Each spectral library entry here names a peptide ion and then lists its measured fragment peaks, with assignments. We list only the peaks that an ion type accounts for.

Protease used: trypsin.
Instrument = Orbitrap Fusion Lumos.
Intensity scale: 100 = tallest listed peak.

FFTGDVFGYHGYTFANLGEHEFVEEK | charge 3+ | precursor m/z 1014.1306
110.07 16 Imm-H
120.08 100 Imm-F
129.10 7 y1-H2O
130.09 6 y1-NH3
147.11 7 y1
195.09 4 int HG
221.13 3 int FT-CO
249.12 5 int FT
258.14 10 y2-H2O
267.11 5 int EH
267.15 70 a2
274.10 13 int TGD
276.16 10 y2
295.14 23 b2
358.15 7 int GYH
387.19 12 y3-H2O
405.20 7 y3
421.17 5 int FTGD
453.17 4 int GEHE
504.27 6 y4
513.25 4 int HEFV
550.23 5 b5-H2O
651.33 13 y5
667.31 3 b6
780.38 12 y6
898.41 4 y15-NH3++
917.44 13 y7
1085.49 4 y18++
1103.50 24 y9
1216.58 7 y10
1330.64 5 y11
1373.61 8 y24++
1374.13 8 b24-H2O++
1401.66 6 y12
2006.93 13 y17
2242.99 6 b20-H2O
2374.06 11 y20
2473.13 5 y21
Est. probability: 99%

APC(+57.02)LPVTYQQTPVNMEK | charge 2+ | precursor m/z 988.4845
133.04 34 Imm-C(cam)
141.10 13 a2
147.11 4 y1
169.10 13 b2
169.13 14 int PV-CO
197.13 9 int PV
230.09 7 int PC(+57.02)-CO
246.09 3 int NM
258.09 32 int PC(+57.02)
258.14 5 y2-H2O
276.15 6 y2
280.17 18 int PVT-H2O
298.18 13 int PVT
301.13 6 a3
311.12 11 b3-H2O
311.17 14 int PVN
329.13 100 b3
371.17 29 int PC(+57.02)L
393.18 4 int TYQ
407.19 8 y3
414.22 19 a4
442.21 31 b4
461.24 4 int PVTY
504.21 7 y4-NH3
521.24 26 y4
567.30 5 int PC(+57.02)LPV
571.25 10 int PVNME
589.30 9 int PVTYQ
620.30 4 y5
638.33 4 b6
699.35 4 y6-H2O
700.33 11 y6-NH3
717.36 91 y6
800.39 19 y7-H2O
818.40 38 y7
929.43 10 y8-NH3
946.47 7 y8
1057.50 6 y9-NH3
1074.52 8 y9
1237.58 11 y10
1259.60 4 b11
1321.61 3 y11-NH3
1338.64 17 y11
1437.70 5 y12
1517.74 5 y13-NH3
1534.75 48 y13
Est. probability: 99%

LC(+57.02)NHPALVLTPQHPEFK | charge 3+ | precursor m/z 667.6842
110.07 15 Imm-H
129.10 8 y1-H2O
130.09 3 y1-NH3
141.10 2 int PA-CO
147.11 7 y1
169.10 4 int PA
185.16 3 int LV-CO
187.14 2 int LT-CO
213.16 3 int LV
215.14 3 int LT
224.11 3 int NH-CO
226.12 5 int PQ
227.10 3 int PE
235.12 4 int HP
246.12 2 a2
252.11 4 int NH
274.12 3 b2
276.17 3 y2-H2O
282.18 4 int PAL
294.18 18 y2
363.18 12 int PQH
374.17 3 int PEF
381.25 2 int PALV
388.16 2 b3
423.22 3 y3
453.24 3 b8++
464.22 5 int TPQH
497.23 12 a4
520.28 46 y4
525.22 16 b4
589.27 5 int PQHPE
622.28 2 b5
639.33 12 y5-H2O
657.34 15 y5
665.32 2 a6
693.31 26 b6
736.34 6 int PQHPEF
768.37 3 y6-NH3
778.40 18 a7
785.39 4 y6
806.40 52 b7
864.44 2 y7-H2O
877.47 16 a8
882.44 100 y7
888.44 3 b8-NH3
905.46 66 b8
983.49 29 y8
1018.55 23 b9
1096.57 13 y9
1101.58 7 b10-H2O
1119.60 7 b10
Est. probability: 99%

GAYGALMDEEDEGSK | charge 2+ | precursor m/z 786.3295
129.10 6 y1-H2O
136.08 100 Imm-Y
147.11 7 y1
193.10 4 int YG-CO
221.09 21 int YG
234.14 9 y2
242.15 8 int GAL
245.08 8 int DE
291.17 25 y3
292.13 32 b3
321.16 5 a4
349.15 14 b4
402.20 10 y4-H2O
505.16 3 int MDEE
535.23 25 y5
664.27 18 y6
775.31 7 y7-H2O
793.32 23 y7
891.33 4 y8-NH3
908.34 59 y8
1021.38 6 y9-H2O
1039.38 82 y9
1223.50 16 y11
1280.52 32 y12
Est. probability: 99%